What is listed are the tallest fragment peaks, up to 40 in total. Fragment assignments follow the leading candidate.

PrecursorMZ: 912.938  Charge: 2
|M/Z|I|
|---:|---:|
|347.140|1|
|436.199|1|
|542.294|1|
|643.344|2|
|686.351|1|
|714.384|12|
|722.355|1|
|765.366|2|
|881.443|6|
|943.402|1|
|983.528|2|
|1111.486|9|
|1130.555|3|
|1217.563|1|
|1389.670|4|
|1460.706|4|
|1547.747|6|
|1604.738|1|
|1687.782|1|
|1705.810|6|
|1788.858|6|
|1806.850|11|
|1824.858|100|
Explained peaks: 436.20 = y5 | 943.40 = y10 | 1111.49 = y12 | 542.29 = b5 | 643.34 = b6 | 714.38 = b7 | 983.53 = b10 | 1130.56 = b11 | 1217.56 = b12 | 1389.67 = b14 | 1460.71 = b15 | 1547.75 = b16 | 1604.74 = b17 | 1705.81 = b18 | 686.35 = b14-H2O 2+ | 722.36 = b15-NH3 2+ | 765.37 = b16-H2O 2+ | 1687.78 = b18-H2O | 1824.86 = prec
Candidate: VGRQTTAPATM(ox)STAASGTT
Certainty: confident, 99%
Molecular formula: C72H125N23O30S
Backbone bonds with an ion: 12 of 18
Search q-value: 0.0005
Organism: Rattus norvegicus
Observed mass: 1823.861 Da

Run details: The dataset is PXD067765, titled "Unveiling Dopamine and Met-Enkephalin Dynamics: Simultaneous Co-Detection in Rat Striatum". The sample was obtained from Rattus norvegicus. Sample details: material: striatal slice releasate; extract: C18 microbead capture. The experiment did not involve protease digestion of the sample. The spectra were recorded on timsTOF Pro 2.